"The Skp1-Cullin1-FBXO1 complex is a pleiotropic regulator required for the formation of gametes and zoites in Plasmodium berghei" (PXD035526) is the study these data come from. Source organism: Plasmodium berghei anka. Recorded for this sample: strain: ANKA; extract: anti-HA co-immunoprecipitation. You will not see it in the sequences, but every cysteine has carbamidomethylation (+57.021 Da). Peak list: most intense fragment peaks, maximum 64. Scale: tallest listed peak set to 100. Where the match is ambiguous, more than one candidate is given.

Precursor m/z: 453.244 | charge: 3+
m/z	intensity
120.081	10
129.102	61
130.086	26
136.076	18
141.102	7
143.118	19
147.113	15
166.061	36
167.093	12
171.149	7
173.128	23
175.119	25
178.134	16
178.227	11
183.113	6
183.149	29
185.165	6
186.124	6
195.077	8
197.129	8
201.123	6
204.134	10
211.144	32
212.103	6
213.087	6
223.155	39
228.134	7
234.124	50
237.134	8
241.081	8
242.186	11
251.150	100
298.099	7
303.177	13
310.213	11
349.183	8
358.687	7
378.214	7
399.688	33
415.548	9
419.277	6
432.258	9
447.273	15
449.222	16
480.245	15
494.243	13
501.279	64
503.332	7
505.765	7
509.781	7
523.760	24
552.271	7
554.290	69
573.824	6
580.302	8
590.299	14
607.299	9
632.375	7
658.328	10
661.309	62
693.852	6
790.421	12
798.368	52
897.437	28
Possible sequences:
1) LHPLVHCPTQR [0.99]
Modifications: only the fixed ones; Theoretical neutral mass: 1356.7085 Da; Explained intensity: 52%; Bond coverage: 9 of 10
Assignments:
120.081	10	none
129.102	61	none
130.086	26	none
136.076	18	none
141.102	7	none
143.118	19	none
147.113	15	none
166.061	36	none
167.093	12	none
171.149	7	none
173.128	23	none
175.119	25	y1
178.134	16	none
178.227	11	none
183.113	6	none
183.149	29	int. PL-CO
185.165	6	none
186.124	6	none
195.077	8	none
197.129	8	none
201.123	6	none
204.134	10	none
211.144	32	int. PL
212.103	6	none
213.087	6	none
223.155	39	a2
228.134	7	none
234.124	50	none
237.134	8	int. VH
241.081	8	none
242.186	11	none
251.150	100	b2
298.099	7	int. HC
303.177	13	y2
310.213	11	int. PLV
349.183	8	none
358.687	7	none
378.214	7	none
399.688	33	y6^2
415.548	9	y10^3
419.277	6	none
432.258	9	none
447.273	15	int. HPLV
449.222	16	y7^2
480.245	15	none
494.243	13	none
501.279	64	y4
503.332	7	none
505.765	7	y8^2
509.781	7	none
523.760	24	none
552.271	7	none
554.290	69	y9^2
573.824	6	none
580.302	8	none
590.299	14	none
607.299	9	int. PLVHC
632.375	7	none
658.328	10	none
661.309	62	y5
693.852	6	none
790.421	12	none
798.368	52	y6
897.437	28	y7